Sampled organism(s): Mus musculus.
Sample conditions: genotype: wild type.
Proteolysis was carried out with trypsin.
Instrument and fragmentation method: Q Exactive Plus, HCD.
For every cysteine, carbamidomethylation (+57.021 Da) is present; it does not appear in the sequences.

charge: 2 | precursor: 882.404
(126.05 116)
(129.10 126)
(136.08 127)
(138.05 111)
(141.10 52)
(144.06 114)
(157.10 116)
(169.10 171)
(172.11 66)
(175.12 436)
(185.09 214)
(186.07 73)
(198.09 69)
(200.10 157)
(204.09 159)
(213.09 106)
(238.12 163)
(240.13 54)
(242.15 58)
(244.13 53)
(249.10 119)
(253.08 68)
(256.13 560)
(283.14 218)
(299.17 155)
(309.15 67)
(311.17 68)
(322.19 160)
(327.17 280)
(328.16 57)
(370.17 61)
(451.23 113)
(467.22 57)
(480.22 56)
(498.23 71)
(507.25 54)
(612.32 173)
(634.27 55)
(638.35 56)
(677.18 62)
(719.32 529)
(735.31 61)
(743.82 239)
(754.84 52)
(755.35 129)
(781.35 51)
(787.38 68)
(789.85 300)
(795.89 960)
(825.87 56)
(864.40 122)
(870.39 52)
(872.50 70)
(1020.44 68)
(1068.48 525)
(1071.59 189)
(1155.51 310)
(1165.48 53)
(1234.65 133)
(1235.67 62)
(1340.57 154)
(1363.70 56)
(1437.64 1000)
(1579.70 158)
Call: SPAAPGQSPTGSVCYER, probability 99%
Modified residues: only the fixed ones | Protein's organism: Mus musculus
Fragment annotation:
Y immonium: 136.08
int. PA-CO: 141.10
a2: 157.10
int. PA: 169.10
y1: 175.12
b2: 185.09
b3-H2O: 238.12
int. PAA: 240.13
int. GSV: 244.13
b3: 256.13
int. PGQ: 283.14
a4: 299.17
b4-H2O: 309.15
b4: 327.17
int. PGQS: 370.17
y13++: 719.32
y14++: 754.84
y15-H2O++: 781.35
y7: 870.39
y9: 1068.48
y10: 1155.51
y12: 1340.57
y13: 1437.64
y15: 1579.70